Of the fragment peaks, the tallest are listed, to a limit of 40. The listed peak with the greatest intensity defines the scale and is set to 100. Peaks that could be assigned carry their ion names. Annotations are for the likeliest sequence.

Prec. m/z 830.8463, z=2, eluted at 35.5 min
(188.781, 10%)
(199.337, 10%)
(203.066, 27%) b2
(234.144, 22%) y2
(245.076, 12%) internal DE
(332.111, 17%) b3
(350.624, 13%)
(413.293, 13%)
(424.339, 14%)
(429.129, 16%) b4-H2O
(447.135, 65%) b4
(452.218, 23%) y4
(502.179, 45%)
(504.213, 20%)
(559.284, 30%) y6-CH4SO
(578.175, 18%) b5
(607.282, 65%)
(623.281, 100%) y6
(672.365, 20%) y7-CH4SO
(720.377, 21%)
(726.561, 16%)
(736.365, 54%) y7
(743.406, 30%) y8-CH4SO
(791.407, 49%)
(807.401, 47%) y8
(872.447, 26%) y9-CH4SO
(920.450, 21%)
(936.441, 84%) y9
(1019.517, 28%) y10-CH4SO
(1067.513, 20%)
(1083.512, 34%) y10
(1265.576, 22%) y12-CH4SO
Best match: SDEDMFEAIGNAM[+15.9949]SK [0.99]
Modifications: oxidation on M13
Chemical formula: C67H105N17O28S2
Precursor mass error: +1.4 ppm
Cleavages seen: 10 of 14
Order taken from the database: S1-D2, G10-N11, A12-M13, S14-K15

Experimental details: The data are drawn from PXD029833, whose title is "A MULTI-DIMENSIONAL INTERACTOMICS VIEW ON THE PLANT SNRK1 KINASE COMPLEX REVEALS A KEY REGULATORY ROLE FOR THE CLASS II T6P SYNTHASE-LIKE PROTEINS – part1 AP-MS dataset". This one is from Arabidopsis thaliana. Digestion: trypsin.